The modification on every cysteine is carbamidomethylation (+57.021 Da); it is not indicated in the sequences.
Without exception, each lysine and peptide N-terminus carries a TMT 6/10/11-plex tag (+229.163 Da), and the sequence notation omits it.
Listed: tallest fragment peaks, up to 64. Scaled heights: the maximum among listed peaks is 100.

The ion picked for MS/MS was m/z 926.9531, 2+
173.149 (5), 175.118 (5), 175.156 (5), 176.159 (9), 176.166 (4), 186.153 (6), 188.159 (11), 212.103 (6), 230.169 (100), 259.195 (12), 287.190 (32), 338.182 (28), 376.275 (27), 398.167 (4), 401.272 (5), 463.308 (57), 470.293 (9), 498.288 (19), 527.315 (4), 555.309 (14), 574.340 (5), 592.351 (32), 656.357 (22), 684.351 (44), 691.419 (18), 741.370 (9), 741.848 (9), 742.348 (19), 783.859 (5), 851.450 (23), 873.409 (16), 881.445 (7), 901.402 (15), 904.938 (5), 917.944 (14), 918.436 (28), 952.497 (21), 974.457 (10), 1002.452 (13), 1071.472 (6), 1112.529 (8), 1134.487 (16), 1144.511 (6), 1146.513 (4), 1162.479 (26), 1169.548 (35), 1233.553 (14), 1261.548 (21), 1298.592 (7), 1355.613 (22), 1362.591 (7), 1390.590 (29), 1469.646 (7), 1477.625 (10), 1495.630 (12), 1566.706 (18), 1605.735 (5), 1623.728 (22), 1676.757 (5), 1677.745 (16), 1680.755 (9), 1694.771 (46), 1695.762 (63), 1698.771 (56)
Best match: no reliable match
Precursor neutral mass: 1851.892 Da

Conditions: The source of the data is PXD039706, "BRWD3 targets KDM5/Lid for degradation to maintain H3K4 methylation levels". The sample originates from Drosophila melanogaster. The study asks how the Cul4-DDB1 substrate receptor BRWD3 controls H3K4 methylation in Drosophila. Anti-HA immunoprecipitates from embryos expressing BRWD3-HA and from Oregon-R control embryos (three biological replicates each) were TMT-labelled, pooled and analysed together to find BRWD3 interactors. Enzymatic digestion was performed using trypsin. The instrument was Orbitrap Fusion, and the fragmentation method was HCD.